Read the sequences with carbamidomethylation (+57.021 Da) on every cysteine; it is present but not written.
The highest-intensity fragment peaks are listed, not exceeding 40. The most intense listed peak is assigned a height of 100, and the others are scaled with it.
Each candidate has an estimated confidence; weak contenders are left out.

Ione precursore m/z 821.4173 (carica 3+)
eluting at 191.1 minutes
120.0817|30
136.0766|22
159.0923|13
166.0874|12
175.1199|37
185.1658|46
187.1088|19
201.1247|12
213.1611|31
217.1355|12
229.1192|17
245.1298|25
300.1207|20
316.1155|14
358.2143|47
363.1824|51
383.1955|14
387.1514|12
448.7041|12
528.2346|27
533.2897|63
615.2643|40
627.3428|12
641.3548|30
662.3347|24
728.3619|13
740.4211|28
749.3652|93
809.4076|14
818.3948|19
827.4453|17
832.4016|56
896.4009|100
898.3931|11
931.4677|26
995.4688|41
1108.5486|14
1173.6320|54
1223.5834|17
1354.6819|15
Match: LVEEGIVSPSDLDLVM(+15.99)SEGLGMR
Posterior probability: 99%
Theoretical neutral mass: 2461.2080 Da | Intensity explained: 71% | Backbone bonds with an ion: 13 of 22 | Source protein: Lambda-crystallin homolog (CRYL1, Q9Y2S2) | Location: 209-231 | Organism: Homo sapiens | Neutral mass: 2461.230 Da
Peak assignments: 175.12 [y1] | 185.17 [a2] | 187.11 [VS internal] | 201.12 [VE-CO internal] | 213.16 [b2] | 229.12 [VE internal] | 300.12 [PSD internal] | 316.12 [EEG internal] | 363.18 [y3] | 387.15 [SPSD internal] | 448.70 [y8++] | 528.23 [PSDLD internal] | 533.29 [y5] | 641.35 [b6] | 662.33 [y6] | 740.42 [b7] | 749.37 [y7] | 818.39 [y15++] | 832.40 [y8-CH4SO] | 896.40 [y8] | 931.47 [y9-CH4SO] | 995.47 [y9] | 1108.55 [y10] | 1223.58 [y11] | 1354.68 [b13]

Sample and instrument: Organism of origin: Homo sapiens. Sample details: method: Q Exactive, LC-MS/MS. Protein digestion was performed with trypsin. Fragment ions were generated by HCD.